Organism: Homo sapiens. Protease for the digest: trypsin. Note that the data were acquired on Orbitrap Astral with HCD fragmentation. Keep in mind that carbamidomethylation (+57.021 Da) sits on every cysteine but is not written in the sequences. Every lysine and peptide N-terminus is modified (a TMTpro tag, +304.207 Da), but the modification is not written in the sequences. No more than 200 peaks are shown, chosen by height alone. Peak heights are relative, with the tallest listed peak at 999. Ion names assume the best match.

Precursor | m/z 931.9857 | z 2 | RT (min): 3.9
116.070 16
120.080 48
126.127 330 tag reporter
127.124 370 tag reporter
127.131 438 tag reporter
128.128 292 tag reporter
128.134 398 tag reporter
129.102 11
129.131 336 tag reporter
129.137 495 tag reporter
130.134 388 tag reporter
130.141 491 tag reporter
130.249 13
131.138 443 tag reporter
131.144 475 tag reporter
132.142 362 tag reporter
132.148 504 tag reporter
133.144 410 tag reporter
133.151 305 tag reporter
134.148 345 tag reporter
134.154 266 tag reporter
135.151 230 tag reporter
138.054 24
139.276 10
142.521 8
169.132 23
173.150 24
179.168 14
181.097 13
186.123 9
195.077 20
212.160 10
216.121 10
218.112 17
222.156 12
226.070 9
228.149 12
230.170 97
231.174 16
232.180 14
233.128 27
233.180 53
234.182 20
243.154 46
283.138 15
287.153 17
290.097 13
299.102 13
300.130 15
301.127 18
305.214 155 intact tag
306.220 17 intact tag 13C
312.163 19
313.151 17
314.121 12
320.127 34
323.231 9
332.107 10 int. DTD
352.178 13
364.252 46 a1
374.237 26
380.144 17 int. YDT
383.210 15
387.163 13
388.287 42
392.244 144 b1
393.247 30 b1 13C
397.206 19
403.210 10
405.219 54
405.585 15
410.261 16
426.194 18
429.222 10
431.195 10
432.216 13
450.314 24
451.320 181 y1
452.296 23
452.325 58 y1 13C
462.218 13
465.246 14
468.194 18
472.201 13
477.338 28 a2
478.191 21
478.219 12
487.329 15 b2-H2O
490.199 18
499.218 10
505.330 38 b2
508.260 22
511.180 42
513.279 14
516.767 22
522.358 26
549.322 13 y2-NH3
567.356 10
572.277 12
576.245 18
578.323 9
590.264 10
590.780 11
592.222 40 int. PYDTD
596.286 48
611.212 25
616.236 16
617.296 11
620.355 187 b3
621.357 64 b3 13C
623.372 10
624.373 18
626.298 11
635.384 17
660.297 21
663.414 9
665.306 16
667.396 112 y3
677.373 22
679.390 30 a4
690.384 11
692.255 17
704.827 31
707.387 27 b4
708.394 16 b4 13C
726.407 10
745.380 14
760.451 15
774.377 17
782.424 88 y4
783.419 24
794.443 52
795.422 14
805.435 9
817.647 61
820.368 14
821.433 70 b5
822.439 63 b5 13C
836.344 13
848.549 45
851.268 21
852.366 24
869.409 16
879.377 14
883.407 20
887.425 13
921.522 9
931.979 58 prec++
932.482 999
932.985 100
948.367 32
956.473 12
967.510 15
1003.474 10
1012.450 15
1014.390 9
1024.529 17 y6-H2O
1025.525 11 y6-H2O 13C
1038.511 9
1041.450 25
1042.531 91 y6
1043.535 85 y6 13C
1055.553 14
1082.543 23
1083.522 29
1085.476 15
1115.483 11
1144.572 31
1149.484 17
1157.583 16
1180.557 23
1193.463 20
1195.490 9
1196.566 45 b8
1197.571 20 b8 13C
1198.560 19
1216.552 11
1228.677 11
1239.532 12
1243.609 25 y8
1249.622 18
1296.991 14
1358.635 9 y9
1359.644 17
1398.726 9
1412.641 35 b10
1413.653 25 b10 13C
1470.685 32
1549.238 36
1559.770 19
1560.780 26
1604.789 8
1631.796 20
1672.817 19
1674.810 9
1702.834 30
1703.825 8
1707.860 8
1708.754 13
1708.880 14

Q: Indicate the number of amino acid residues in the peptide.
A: Length: 11 residues.

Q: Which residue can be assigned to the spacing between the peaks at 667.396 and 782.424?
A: The peaks are 115.028 apart, matching aspartate (D) with residue mass 115.027.

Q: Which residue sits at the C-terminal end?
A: K (lysine).

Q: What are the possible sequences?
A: SIDSNPYDTDK
Match confidence: confident
Could also be: none

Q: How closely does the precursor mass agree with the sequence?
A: Taking 931.9850 as the calculated m/z, the error equals +0.7 ppm.

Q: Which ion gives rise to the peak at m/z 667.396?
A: m/z 667.396 is labelled y3, which refers to the last 3 residues (TDK), charge 1+.

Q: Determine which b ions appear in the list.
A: b1, b2, b3, b4, b5, b8 and b10.